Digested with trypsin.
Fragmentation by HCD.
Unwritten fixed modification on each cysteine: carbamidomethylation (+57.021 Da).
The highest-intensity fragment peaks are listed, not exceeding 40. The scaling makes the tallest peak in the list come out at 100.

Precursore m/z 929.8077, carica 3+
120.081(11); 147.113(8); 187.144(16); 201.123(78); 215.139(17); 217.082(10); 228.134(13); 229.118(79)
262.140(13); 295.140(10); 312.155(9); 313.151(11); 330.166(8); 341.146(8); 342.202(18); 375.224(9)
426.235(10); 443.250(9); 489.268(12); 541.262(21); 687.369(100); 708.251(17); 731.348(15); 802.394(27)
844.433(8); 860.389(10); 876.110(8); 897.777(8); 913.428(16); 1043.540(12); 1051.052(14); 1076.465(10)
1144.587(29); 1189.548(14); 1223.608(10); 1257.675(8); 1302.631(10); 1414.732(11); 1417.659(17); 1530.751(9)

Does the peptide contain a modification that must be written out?
None.

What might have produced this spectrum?
* DLLTDEPFSRQDIITLQDPTNLDK	99%

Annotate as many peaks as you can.
m/z 687.369: y6
m/z 229.118: b2
m/z 201.123: a2
m/z 1144.587: y10
m/z 802.394: y7
m/z 541.262: PTNLD internal
m/z 342.202: b3
m/z 215.139: LT internal
m/z 1417.659: b12
m/z 187.144: LT-CO internal
m/z 913.428: b8-H2O
m/z 731.348: PFSRQD internal
m/z 1051.052: y18^2+
m/z 262.140: y2
m/z 228.134: NL internal
m/z 1043.540: y9
m/z 489.268: y4
m/z 120.081: immonium F
m/z 313.151: PTN internal
m/z 295.140: PTN-H2O internal
m/z 217.082: TD internal
m/z 1302.631: b11
m/z 1223.608: y21^2+
m/z 426.235: PTNL internal
m/z 375.224: y3
m/z 312.155: LTD-H2O internal
m/z 1530.751: b13
m/z 443.250: b4
m/z 1257.675: y11
m/z 147.113: y1
m/z 330.166: LTD internal
m/z 341.146: QDP internal

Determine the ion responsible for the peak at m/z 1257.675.
The peak at m/z 1257.675 is assigned to y11, which represents the last 11 residues (ITLQDPTNLDK), charge 1+.

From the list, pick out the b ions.
b2, b3, b4, b11, b12 and b13.